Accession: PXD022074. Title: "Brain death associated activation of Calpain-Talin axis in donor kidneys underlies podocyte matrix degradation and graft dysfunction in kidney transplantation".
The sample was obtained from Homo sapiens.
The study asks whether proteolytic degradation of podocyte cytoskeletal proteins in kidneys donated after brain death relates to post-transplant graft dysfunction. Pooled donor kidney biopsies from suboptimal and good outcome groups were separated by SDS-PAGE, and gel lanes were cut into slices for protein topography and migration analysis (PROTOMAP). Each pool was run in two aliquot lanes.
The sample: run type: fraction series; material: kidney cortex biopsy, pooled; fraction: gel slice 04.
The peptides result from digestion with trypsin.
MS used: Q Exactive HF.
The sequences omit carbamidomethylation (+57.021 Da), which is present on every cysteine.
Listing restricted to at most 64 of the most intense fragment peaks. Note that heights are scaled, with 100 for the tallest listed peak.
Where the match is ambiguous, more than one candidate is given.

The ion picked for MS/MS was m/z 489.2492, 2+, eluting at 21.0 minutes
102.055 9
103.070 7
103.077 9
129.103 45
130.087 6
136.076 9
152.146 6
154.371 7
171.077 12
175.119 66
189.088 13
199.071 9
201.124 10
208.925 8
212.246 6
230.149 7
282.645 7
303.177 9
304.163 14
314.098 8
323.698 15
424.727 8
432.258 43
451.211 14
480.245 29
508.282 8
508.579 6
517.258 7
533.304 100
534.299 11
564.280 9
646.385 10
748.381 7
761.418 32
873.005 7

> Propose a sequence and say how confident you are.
{"ESDITKER": "very high"}

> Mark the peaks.
* 102.06 = a1
* 175.12 = y1
* 189.09 = a2
* 199.07 = b2-H2O
* 230.15 = internal-TK
* 304.16 = y2
* 314.10 = b3-H2O
* 323.70 = y5++
* 424.73 = y7++
* 432.26 = y3
* 480.25 = parent-H2O++
* 533.30 = y4
* 646.39 = y5
* 761.42 = y6

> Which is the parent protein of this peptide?
T-complex protein 1 subunit alpha (TCP1, P17987), residues 267 to 274.

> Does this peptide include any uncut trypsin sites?
Missed cleavage count: 1; located after K6.

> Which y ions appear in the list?
y1, y2, y3, y4, y5, y6 and y7.